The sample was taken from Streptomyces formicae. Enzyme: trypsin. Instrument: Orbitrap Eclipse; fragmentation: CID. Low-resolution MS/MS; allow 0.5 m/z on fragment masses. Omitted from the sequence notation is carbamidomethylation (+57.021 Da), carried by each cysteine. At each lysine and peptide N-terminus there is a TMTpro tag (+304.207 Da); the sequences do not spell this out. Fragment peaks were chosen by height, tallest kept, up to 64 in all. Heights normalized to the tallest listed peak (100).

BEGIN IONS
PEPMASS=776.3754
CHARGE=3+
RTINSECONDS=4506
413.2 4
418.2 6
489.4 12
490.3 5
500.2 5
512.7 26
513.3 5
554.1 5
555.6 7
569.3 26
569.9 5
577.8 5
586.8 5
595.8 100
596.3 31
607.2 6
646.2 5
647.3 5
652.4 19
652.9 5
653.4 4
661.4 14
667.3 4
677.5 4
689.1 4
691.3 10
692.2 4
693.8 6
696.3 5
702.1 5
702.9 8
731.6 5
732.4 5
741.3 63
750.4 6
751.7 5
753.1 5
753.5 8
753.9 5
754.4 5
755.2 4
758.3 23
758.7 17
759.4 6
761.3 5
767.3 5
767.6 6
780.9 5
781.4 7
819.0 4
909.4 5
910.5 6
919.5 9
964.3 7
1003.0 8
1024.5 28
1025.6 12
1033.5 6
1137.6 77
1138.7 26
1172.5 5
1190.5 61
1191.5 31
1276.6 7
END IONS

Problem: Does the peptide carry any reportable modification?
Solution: No modification to report.

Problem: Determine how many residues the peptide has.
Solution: 17 residues long.

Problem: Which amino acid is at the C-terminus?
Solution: R (arginine).

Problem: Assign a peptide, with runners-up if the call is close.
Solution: IAYEQDIPEWSSDEANR
Posterior probability: 99%

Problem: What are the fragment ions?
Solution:
* 489.4 = b2
* 512.7 = b6^2
* 569.3 = b7^2
* 595.8 = y10^2
* 652.4 = b3 or y11^2
* 691.3 = y6
* 692.2 = y6 M+1
* 753.5 = a4
* 761.3 = y7-NH3
* 781.4 = b4
* 819.0 = b11^2
* 909.4 = b5
* 1024.5 = b6
* 1025.6 = b6 M+1
* 1137.6 = b7
* 1138.7 = b7 M+1
* 1172.5 = y10-H2O
* 1190.5 = y10
* 1191.5 = y10 M+1

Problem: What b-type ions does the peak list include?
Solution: b2, b4, b5, b6, b7 and b11.

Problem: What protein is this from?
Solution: L-arabinose-binding periplasmic protein AraF (KY5_6183, A0A291QHL6), residues 199 to 215.

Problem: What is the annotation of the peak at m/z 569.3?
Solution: Identity of m/z 569.3: b7^2 - the first 7 residues (IAYEQDI), charge 2+.

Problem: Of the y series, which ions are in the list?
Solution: y6 and y10.